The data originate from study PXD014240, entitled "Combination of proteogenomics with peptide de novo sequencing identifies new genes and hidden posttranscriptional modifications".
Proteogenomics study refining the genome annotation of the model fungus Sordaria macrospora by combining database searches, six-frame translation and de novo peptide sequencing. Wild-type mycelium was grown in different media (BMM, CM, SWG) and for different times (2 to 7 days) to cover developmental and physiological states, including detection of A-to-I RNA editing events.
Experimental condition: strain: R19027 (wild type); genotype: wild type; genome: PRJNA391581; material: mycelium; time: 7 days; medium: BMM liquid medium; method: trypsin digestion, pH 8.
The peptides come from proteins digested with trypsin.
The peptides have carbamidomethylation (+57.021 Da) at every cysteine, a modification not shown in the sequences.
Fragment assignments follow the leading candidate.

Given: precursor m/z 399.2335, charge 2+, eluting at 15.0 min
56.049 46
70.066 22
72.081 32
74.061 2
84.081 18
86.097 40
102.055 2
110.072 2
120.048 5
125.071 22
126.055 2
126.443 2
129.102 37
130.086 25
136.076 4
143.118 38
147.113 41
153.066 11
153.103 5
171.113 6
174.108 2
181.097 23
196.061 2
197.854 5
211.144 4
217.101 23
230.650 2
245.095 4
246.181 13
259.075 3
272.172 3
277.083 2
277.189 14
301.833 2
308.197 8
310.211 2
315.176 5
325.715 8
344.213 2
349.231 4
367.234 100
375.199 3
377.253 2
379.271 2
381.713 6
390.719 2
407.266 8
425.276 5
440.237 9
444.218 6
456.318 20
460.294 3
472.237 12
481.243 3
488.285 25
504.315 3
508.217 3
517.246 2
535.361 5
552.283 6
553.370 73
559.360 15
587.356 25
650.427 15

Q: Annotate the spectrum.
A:
70.066	P immonium
72.081	V immonium
84.081	K-NH3 immonium
86.097	L/I immonium
120.048	a1
129.102	y1-H2O
130.086	y1-NH3
147.113	y1
181.097	b2-CH4SO
211.144	int(PI)
217.101	a2
245.095	b2
246.181	y2
277.189	y5²⁺
308.197	int(PPI)
310.211	int(PIV)
325.715	y6²⁺
367.234	precursor-CH4SO²⁺
375.199	b4-CH4SO
390.719	precursor-NH3²⁺
407.266	int(PPIV)
456.318	y4
488.285	b5-CH4SO
504.315	int(PPPIV)
552.283	b5
553.370	y5
587.356	b6-CH4SO
650.427	y6

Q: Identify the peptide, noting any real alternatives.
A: M[Oxidation]PPPIVK (near certain)

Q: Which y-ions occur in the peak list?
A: y1, y2, y4, y5 and y6.